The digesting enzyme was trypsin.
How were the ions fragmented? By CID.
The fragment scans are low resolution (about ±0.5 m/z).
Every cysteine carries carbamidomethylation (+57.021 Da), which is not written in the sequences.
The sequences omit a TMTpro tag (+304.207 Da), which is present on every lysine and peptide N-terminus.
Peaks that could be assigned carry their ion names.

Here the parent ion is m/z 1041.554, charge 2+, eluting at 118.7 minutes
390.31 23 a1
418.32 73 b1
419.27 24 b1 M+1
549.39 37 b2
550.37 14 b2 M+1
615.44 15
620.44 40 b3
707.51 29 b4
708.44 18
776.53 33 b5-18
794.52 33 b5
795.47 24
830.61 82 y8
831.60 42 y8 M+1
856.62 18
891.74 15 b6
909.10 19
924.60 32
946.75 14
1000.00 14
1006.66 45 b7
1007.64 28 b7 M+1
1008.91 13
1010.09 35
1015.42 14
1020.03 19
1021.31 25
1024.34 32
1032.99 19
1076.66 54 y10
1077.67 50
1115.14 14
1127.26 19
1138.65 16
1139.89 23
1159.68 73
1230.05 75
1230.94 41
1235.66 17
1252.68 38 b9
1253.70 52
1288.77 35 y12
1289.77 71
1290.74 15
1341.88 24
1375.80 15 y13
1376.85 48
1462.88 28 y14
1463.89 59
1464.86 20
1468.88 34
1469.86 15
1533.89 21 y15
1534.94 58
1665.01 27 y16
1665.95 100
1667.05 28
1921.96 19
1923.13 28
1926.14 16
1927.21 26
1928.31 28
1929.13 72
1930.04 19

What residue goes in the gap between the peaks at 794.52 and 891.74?
For a gap of 97.22, the match is proline (P), with residue mass 97.05.

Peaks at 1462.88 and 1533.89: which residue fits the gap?
The spacing of 71.01 matches alanine (A), whose residue mass is 71.04.

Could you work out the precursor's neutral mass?
Evaluating 2 × (m/z − 1.00728) gives 2081.093 Da.

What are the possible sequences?
IMASSPDMDLATVSALR (prob. 99%)

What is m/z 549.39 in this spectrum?
mz=549.39; ion=b2; description=the first 2 residues (IM), charge 1+

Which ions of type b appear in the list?
b1, b2, b3, b4, b5, b6, b7 and b9.

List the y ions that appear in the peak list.
y8, y10, y12, y13, y14, y15 and y16.